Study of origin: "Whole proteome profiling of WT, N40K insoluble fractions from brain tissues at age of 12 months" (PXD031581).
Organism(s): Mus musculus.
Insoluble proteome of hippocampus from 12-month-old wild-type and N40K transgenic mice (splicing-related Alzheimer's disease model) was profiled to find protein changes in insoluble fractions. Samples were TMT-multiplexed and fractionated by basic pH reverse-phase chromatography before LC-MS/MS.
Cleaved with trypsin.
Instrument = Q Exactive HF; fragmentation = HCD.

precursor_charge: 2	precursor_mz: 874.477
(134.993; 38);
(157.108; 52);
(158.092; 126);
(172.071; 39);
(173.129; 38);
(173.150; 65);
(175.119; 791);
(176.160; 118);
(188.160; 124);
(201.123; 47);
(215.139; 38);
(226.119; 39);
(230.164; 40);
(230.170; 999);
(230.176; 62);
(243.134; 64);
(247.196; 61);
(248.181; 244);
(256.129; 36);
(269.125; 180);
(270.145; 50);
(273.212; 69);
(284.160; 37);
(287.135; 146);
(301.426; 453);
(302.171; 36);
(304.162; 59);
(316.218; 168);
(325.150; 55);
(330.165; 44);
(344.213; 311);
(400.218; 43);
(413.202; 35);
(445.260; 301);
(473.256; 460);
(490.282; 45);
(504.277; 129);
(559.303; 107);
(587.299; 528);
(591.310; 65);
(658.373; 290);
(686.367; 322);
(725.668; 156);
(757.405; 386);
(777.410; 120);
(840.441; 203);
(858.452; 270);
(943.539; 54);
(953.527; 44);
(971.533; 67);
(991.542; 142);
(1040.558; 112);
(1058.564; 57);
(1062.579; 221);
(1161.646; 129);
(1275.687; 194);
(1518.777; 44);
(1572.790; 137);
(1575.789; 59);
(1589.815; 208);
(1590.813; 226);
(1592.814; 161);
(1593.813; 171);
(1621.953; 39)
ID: (+229.16)-NENVATLSVSSLER
Match confidence: secure
Not ruled out: none in contention
Chemical formula: C70[13C]4H127N20[15N]O27; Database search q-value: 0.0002; Source protein: Adhesion G protein-coupled receptor B1 (Adgrb1, Q3UHD1); Position in protein: 1457-1470; Organism: Mus musculus; Precursor neutral mass: 1746.939 Da
Fragment ions: 175.119 = y1; 304.162 = y2; 504.277 = y4; 591.310 = y5; 777.410 = y7; 991.542 = y9; 1062.579 = y10; 1161.646 = y11; 1275.687 = y12; 344.213 = b1; 473.256 = b2; 587.299 = b3; 686.367 = b4; 757.405 = b5; 858.452 = b6; 971.533 = b7; 1058.564 = b8; 157.108 = y1-18; 158.092 = y1-17; 287.135 = y2-17; 400.218 = y3-17; 840.441 = b6-18; 953.527 = b7-18; 1040.558 = b8-18; 316.218 = a1; 445.260 = a2; 559.303 = a3; 658.373 = a4; 943.539 = a7; 173.129 = int LS-28; 201.123 = int LS; 215.139 = int TL; 243.134 = int LE; 284.160 = int TLS-18; 302.171 = int TLS; 330.165 = int SLE; 230.170 = intact tag